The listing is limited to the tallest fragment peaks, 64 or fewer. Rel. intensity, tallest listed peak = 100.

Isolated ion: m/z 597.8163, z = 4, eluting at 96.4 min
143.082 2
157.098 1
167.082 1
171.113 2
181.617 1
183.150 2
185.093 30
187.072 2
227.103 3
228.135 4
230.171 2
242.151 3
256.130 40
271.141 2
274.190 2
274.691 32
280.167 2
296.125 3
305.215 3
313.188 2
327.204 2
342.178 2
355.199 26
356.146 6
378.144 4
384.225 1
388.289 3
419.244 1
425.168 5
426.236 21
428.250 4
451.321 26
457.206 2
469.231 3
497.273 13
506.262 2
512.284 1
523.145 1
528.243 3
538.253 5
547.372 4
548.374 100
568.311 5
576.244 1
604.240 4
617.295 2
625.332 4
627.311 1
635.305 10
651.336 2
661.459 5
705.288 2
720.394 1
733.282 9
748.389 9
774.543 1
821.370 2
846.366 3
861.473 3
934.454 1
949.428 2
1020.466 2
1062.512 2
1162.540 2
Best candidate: (+42.01)-AAAVAAAGAGEPLS(+79.97)PEELLPK(+304.21), probability 0.99
Precursor mass error: +2.1 ppm; Bond coverage: 11 of 20; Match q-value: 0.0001; Organism: Mus musculus
Explained peaks:
m/z 143.082: AA internal
m/z 157.098: a2
m/z 167.082: b2-18
m/z 171.113: AV internal
m/z 185.093: b2
m/z 187.072: GE internal
m/z 227.103: EP internal
m/z 228.135: a3
m/z 242.151: AAV internal
m/z 256.130: b3
m/z 271.141: AAAG internal
m/z 274.691: y2(2+)
m/z 305.215: whole tag
m/z 313.188: AAVA internal
m/z 327.204: a4
m/z 355.199: b4
m/z 356.146: PEE internal
m/z 378.144: PLS(+79.97) internal
m/z 426.236: b5
m/z 451.321: y1
m/z 469.231: PEEL internal
m/z 497.273: b6
m/z 523.145: S(+79.97)PEE internal
m/z 548.374: y2
m/z 568.311: b7
m/z 604.240: PLS(+79.97)PE internal
m/z 625.332: b8
m/z 661.459: y3
m/z 733.282: PLS(+79.97)PEE internal
m/z 774.543: y4

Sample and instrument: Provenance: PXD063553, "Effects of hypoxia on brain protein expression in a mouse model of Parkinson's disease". Sample species: Mus musculus. Experimental condition: strain: C57BL/6J; material: substantia nigra; extract: phosphopeptide enrichment (Fe-NTA); method: TMTpro multiplex, Orbitrap LC-MS/MS; mixed conditions: alpha-synuclein monomer or preformed fibril injection, normoxia (21% oxygen) or hypoxia (11% oxygen). Protease: trypsin. MS2 fragmentation method: HCD.